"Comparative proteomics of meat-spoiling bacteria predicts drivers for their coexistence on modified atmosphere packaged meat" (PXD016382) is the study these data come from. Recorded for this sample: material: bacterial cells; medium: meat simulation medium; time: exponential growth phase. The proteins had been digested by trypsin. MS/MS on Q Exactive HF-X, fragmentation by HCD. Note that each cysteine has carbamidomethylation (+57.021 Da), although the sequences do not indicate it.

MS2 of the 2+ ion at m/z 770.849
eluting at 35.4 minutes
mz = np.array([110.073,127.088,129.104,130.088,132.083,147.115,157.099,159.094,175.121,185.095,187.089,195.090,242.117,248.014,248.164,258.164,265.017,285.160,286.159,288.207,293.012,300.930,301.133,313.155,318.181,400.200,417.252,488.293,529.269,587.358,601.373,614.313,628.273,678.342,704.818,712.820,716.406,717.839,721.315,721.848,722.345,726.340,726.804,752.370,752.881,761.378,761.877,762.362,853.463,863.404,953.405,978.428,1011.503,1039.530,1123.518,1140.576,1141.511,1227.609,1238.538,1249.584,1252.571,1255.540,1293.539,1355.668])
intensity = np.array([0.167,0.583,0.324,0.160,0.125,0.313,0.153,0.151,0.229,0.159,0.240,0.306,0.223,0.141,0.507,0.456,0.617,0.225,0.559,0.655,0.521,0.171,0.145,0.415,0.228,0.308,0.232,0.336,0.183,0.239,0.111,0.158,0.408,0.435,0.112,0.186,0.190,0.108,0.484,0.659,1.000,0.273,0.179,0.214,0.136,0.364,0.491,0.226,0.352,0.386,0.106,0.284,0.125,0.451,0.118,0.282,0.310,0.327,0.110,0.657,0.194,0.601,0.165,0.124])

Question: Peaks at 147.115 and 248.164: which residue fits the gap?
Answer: With a residue mass of 101.048, threonine (T) matches the gap of 101.049.

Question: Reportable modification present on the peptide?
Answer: The answer is no.

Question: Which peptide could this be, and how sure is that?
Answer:
* VWNYDHGYEETK (0.99)

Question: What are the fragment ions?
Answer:
| m/z | ion |
|---|---|
| 147.115 | y1 |
| 248.164 | y2 |
| 726.340 | y6 |
| 863.404 | y7 |
| 978.428 | y8 |
| 1255.540 | y10 |
| 628.273 | y10 2+ |
| 721.315 | y11 2+ |
| 286.159 | b2 |
| 400.200 | b3 |
| 1293.539 | b10 |
| 129.104 | y1-H2O |
| 130.088 | y1-NH3 |
| 258.164 | a2 |
| 110.073 | immonium H |
| 159.094 | immonium W |

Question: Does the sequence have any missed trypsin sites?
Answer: No.

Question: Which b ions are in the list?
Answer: b2, b3 and b10.

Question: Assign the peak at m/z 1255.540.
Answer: For m/z 1255.540, the assignment is y10: the last 10 residues (NYDHGYEETK), charge 1+.

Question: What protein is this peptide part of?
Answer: Aldo/keto reductase (CKN69_08495, A0A7Z8CY08, Carnobacterium divergens), residues 80 to 91 (not unique: other genes encoding it, 2).